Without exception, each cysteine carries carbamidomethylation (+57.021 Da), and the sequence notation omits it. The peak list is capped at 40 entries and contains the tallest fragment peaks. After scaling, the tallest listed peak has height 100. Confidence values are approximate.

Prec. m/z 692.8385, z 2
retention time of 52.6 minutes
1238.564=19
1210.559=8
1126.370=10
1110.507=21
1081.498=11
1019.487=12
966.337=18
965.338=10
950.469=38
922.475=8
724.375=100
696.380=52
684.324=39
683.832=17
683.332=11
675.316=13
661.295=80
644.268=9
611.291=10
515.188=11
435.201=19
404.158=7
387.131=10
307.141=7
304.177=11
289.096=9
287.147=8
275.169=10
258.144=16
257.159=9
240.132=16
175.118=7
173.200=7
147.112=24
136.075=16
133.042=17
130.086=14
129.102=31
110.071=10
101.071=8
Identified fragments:
724.375 → b6
661.295 → y5
696.380 → a6
684.324 → precursor-NH3^2
950.469 → b8
129.102 → y1-H2O
147.112 → y1
1110.507 → b9
435.201 → y3
1238.564 → b10
683.832 → precursor-H2O^2
133.042 → immonium C(cam)
258.144 → y2-NH3
136.075 → immonium Y
130.086 → y1-NH3
515.188 → int. PECQ
304.177 → b2
1081.498 → y9
611.291 → b5
387.131 → int. PEC
275.169 → y2
257.159 → y2-H2O
289.096 → int. CQ
644.268 → y5-NH3
287.147 → b2-NH3
922.475 → a8
1210.559 → a10
101.071 → immonium Q
First choice: FRGYSIPECQK
Confidence in the match: tentative
Not ruled out: FRGYSLPECQK [tentative]
The I/L forms fit the peaks equally well.
Neutral mass: 1383.662 Da

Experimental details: The protein sample was treated with trypsin for digestion. MS instrument: Q Exactive HF | fragmentation: HCD.